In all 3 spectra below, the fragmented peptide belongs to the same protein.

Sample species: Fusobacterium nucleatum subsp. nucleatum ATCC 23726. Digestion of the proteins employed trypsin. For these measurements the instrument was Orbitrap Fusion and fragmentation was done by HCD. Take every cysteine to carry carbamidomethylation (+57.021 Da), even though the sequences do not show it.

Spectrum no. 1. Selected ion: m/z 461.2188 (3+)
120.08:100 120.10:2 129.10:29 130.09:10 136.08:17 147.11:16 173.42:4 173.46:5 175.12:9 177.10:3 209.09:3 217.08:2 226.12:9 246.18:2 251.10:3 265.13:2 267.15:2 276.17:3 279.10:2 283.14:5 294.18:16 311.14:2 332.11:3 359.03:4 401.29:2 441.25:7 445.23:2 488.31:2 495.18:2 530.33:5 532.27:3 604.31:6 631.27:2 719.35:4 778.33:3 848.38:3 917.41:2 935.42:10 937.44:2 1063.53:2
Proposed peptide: FGNKSEDYFFK
Probability: 0.99
Not ruled out: none
Ion assignments:
120.08 → immonium F
129.10 → y1-H2O
130.09 → y1-NH3
136.08 → immonium Y
147.11 → y1
177.10 → a2
217.08 → internal-SE
251.10 → internal-DY-CO
276.17 → y2-H2O
279.10 → internal-DY
283.14 → internal-YF-CO
294.18 → y2
311.14 → internal-YF
332.11 → internal-SED
441.25 → y3
532.27 → y8++
604.31 → y4
719.35 → y5
778.33 → b7
848.38 → y6
917.41 → y7-H2O
935.42 → y7

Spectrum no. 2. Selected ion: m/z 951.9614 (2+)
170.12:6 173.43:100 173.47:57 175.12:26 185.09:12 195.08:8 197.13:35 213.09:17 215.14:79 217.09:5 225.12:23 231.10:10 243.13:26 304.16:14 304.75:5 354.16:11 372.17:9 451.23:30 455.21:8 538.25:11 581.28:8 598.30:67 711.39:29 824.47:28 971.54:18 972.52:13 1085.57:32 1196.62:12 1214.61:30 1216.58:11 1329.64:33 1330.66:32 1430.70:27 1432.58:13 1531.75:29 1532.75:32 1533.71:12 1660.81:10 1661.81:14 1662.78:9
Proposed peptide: EIETTDENFLIFFER
Probability: 0.99
Not ruled out: none
Ion assignments:
175.12 → y1
213.09 → internal-ET-H2O
215.14 → a2
225.12 → b2-H2O
231.10 → internal-ET
243.13 → b2
304.16 → y2
354.16 → b3-H2O
372.17 → b3
451.23 → y3
455.21 → b4-H2O
581.28 → y4-NH3
598.30 → y4
711.39 → y5
824.47 → y6
971.54 → y7
1085.57 → y8
1196.62 → y9-H2O
1214.61 → y9
1329.64 → y10
1430.70 → y11
1531.75 → y12
1532.75 → y12 13C
1660.81 → y13
1661.81 → y13 13C

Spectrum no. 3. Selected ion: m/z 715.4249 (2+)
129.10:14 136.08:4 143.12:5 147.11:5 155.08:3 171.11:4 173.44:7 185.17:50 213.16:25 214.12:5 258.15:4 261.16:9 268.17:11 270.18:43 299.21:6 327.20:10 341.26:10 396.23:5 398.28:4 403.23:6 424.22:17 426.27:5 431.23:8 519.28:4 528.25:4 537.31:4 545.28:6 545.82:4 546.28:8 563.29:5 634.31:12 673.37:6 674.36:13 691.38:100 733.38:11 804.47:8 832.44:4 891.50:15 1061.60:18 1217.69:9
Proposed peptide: VIGVGISIPGIYNK
Probability: 0.99
Not ruled out: none
Ion assignments:
129.10 → y1-H2O
136.08 → immonium Y
143.12 → internal-IG-CO
147.11 → y1
155.08 → internal-PG
171.11 → internal-IG
185.17 → a2
213.16 → b2
214.12 → internal-GVG
258.15 → internal-GIS
261.16 → y2
268.17 → internal-IPG
270.18 → b3
327.20 → internal-IGVG
398.28 → a5
424.22 → y3
426.27 → b5
431.23 → internal-PGIY
537.31 → y4
545.28 → internal-PGIYN
674.36 → y6-NH3
691.38 → y6
804.47 → y7
891.50 → y8
1061.60 → y10
1217.69 → y12

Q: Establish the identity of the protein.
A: ROK family protein (xylR, D5RDU4).

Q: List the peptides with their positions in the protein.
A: EIETTDENFLIFFER (150-164), VIGVGISIPGIYNK (181-194), FGNKSEDYFFK (265-275).

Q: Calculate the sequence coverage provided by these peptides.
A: The peptides include 40 of the 416 residues of the protein (10%).